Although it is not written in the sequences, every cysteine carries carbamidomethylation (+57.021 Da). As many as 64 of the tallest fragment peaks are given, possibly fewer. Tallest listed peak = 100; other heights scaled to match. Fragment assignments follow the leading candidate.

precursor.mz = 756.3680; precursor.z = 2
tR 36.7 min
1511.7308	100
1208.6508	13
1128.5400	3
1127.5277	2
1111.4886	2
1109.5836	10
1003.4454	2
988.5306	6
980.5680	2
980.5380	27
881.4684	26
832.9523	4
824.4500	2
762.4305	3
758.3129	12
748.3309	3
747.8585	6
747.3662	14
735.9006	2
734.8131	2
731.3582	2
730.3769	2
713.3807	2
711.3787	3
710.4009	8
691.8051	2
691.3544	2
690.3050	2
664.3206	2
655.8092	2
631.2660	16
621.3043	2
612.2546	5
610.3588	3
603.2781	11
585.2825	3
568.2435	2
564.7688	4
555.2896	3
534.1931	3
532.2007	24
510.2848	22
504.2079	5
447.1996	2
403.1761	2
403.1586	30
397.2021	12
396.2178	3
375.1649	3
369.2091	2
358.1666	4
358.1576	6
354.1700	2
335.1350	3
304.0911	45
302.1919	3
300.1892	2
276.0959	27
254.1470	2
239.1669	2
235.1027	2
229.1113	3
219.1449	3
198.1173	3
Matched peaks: 397.2021 = y3 +YSK; 510.2848 = y4 +I; 710.4009 = y6 +TV; 824.4500 = y7 +N; 881.4684 = y8 +G; 980.5380 = y9 +V; 1109.5836 = y10 +E; 555.2896 = y10++; 1208.6508 = y11 +V; 304.0911 = b2 +[+43.0058]-ME; 403.1586 = b3 +V; 532.2007 = b4 +E; 631.2660 = b5 +V; 276.0959 = a2; 375.1649 = a3; 504.2079 = a4; 603.2781 = a5; 747.3662 = prec-H2O++; 747.8585 = prec-NH3++; 1511.7308 = prec; 358.1576 = int. EVE
Match: [+43.0058]-MEVEVGNTVIYSK (high, 90%)
PTMs: carbamylation on the N-terminus
Matched intensity: 76%
Cleavages seen: 8 of 12
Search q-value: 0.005
Precursor neutral mass: 1510.721 Da

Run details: Digestion enzyme: trypsin.